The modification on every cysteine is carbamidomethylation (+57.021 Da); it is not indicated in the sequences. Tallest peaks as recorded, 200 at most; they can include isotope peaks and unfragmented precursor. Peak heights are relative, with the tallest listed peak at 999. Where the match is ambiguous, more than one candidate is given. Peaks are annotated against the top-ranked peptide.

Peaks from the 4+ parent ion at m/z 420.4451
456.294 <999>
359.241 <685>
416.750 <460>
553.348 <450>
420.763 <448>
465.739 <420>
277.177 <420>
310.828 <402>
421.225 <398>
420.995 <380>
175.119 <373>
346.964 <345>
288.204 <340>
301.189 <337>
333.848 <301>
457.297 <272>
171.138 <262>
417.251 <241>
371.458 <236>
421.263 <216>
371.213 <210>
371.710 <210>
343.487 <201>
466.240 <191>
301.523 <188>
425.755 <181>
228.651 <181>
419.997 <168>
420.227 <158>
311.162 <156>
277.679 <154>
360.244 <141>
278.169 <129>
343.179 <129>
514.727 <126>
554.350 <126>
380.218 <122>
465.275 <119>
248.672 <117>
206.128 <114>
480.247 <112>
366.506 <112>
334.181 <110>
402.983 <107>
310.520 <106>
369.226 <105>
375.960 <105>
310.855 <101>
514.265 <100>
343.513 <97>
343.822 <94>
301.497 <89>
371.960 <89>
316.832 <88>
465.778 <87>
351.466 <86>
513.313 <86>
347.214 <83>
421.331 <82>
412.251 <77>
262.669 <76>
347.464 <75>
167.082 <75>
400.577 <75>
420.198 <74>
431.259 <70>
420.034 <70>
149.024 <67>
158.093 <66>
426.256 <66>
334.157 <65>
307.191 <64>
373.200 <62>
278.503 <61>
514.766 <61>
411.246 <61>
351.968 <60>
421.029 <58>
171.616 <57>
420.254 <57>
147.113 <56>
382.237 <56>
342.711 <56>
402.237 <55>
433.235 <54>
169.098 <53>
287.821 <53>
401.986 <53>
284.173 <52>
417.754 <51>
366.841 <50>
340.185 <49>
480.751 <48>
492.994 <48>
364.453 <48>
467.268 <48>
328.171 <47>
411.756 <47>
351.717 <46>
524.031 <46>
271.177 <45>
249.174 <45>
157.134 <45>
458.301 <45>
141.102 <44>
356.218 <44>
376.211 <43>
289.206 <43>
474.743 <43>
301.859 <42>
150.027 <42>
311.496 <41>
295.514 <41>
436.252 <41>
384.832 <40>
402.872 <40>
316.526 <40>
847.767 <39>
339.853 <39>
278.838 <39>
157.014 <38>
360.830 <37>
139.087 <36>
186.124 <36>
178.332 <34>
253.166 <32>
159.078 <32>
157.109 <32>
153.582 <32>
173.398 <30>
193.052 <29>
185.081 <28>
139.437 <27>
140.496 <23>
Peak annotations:
  175.119 y1+ +R
  288.204 y2+ +I
  359.241 y3+ +A
  456.294 y4+ +P
  228.651 y4++
  553.348 y5+ +P
  277.177 y5++
  186.124 b2+ +GK
  171.616 b3++ +R
  157.109 y1-H2O+
  158.093 y1-NH3+
  271.177 y2-NH3+
  480.247 y8-H3PO4++
  169.098 b2-NH3+
  411.246 b4-H3PO4+
  206.128 b4-H3PO4++
  262.669 b5-H3PO4++
  514.727 b8-H3PO4++
  277.679 y5++ 13C
  289.206 y2+ 13C
  360.244 y3+ 13C
  457.297 y4+ 13C
  458.301 y4+ 13C2
  480.751 y8-H3PO4++ 13C
  554.350 y5+ 13C
Best hit: GKRS[+79.9663]LT[+79.9663]RS[+79.9663]PPAIR
Match confidence: confident
Modifications: phosphorylation on S4, phosphorylation on T6 and phosphorylation on S8
Error: -0.3 ppm
Cleavages seen: 7 of 12
Precursor neutral mass: 1677.751 Da
Residues whose order the peaks leave open: G1-K2, S4-S8

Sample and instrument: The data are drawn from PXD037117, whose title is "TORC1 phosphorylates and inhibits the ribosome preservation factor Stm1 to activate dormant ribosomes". Species in the dataset: Saccharomyces cerevisiae and Homo sapiens. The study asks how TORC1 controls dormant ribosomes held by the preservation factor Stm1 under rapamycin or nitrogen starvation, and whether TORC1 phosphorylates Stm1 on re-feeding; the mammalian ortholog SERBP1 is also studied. The sample: extract: phosphopeptides (Fe(III)-IMAC enrichment). The instrument in this experiment was Orbitrap Fusion Lumos.